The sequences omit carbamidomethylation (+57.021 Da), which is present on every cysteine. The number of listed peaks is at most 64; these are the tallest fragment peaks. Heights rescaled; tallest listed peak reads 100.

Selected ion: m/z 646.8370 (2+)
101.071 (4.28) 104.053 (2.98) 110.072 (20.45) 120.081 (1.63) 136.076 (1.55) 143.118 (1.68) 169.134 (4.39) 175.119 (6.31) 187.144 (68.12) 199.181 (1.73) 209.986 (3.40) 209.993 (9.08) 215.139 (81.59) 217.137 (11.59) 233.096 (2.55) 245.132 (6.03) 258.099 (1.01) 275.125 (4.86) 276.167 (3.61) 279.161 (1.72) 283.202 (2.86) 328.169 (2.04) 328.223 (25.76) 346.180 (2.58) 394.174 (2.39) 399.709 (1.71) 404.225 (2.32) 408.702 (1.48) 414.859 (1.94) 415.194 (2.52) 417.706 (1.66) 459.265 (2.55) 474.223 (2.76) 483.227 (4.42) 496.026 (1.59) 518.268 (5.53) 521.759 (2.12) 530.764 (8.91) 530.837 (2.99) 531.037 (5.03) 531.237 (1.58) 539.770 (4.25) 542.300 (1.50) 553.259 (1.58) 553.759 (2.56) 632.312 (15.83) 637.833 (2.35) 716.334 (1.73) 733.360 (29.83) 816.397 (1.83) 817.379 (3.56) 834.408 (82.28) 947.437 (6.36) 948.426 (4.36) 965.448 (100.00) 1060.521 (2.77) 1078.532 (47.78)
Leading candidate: TLIMTTNNQTR
Probability: 99%
PTMs: none
Calculated mass: 1291.6554 Da
Share of listed intensity explained: 87%
Cleavages seen: 9 of 10
Species: Homo sapiens
Ion assignments: y_1 at 175.119, y_2 at 276.167, y_3 at 404.225, y_4 at 518.268, y_5 at 632.312, y_6 at 733.360, y_7 at 834.408, y_7^2+ at 417.706, y_8 at 965.448, y_8^2+ at 483.227, y_9 at 1078.532, y_9^2+ at 539.770, b_2 at 215.139, b_3 at 328.223, b_4 at 459.265, y_6-NH3 at 716.334, y_7-H2O at 816.397, y_7-NH3 at 817.379, y_7-H2O^2+ at 408.702, y_8-H2O at 947.437, y_8-NH3 at 948.426, y_8-H2O^2+ at 474.223, y_9-H2O at 1060.521, y_9-H2O^2+ at 530.764, b_5-H2O at 542.300, a_2 at 187.144, precursor-H2O^2+ at 637.833, int(IM-CO) at 217.137, int(MT) at 233.096, int(IM) at 245.132, int(IMT-H2O) at 328.169, int(IMT) at 346.180, Q immonium at 101.071, M immonium at 104.053

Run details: Source species: Homo sapiens. Sample conditions: strain: U2OS; material: cells; method: Q Exactive HF; fraction: F5. Enzyme: trypsin. Precursor fragmentation: HCD.